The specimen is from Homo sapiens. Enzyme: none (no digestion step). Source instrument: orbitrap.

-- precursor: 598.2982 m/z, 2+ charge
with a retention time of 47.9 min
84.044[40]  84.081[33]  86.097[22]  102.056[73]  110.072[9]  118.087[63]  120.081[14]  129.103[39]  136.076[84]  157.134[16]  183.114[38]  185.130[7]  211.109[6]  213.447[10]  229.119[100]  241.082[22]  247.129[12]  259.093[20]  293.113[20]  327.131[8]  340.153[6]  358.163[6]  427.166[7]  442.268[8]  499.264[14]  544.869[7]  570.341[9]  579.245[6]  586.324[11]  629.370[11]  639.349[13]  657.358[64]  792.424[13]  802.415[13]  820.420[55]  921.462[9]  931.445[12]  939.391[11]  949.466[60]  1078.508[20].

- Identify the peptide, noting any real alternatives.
  KLAEGSAYEEV
Estimated confidence: 0.99

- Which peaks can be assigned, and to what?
  y1 (118.09) | y2 (247.13) | b4 (442.27) | b6 (586.32) | b7 (657.36) | b8 (820.42) | b9 (949.47) | b10 (1078.51) | y2-H2O (229.12) | y3-H2O (358.16) | b7-H2O (639.35) | b8-H2O (802.42) | b9-H2O (931.45) | a8 (792.42) | internal-LA-CO (157.13) | internal-LA (185.13) | internal-EE-H2O (241.08) | internal-EE (259.09) | internal-YE (293.11) | E-H2O immonium (84.04) | K-NH3 immonium (84.08) | L/I immonium (86.10) | E immonium (102.06) | Y immonium (136.08)

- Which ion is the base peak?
  What appears at m/z 229.119 is y2-H2O, namely the last 2 residues (EV), charge 1+ after loss of water.

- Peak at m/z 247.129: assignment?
  That's y2 at m/z 247.129, in other words the last 2 residues (EV), charge 1+.